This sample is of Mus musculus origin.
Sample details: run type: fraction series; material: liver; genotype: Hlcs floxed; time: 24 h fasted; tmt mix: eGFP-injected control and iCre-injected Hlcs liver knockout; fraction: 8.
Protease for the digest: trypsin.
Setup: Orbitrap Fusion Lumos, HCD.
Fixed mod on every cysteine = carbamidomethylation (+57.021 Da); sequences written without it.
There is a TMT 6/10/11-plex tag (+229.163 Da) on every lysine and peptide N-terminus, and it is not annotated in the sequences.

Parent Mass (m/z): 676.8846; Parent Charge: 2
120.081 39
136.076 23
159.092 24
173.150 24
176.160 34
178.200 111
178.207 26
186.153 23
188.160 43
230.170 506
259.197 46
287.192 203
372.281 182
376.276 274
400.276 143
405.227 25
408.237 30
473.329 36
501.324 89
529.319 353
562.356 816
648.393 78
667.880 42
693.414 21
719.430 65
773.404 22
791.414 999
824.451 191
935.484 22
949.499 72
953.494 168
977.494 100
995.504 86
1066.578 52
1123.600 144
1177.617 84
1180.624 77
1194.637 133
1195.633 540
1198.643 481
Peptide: GIEFDWK - probable, 95%
Mods: only the fixed ones
Precursor error: +0.3 ppm
Bonds covered: 5 of 6
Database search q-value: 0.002
Protein match: BOS complex subunit TMEM147 (Tmem147, Q9CQG6)
Protein positions: 125-131
Protein's organism: Mus musculus
Neutral mass: 1351.755 Da
Order not shown by the fragments: F4-D5
Labelled peaks: 376.276 y1, 562.356 y2, 824.451 y4, 953.494 y5, 1066.578 y6, 287.192 b1, 400.276 b2, 529.319 b3, 791.414 b5, 977.494 b6, 935.484 y5-H2O, 773.404 b5-H2O, 259.197 a1, 372.281 a2, 501.324 a3, 949.499 a6, 667.880 p-H2O(2+), 120.081 imm F, 159.092 imm W, 230.170 cleaved tag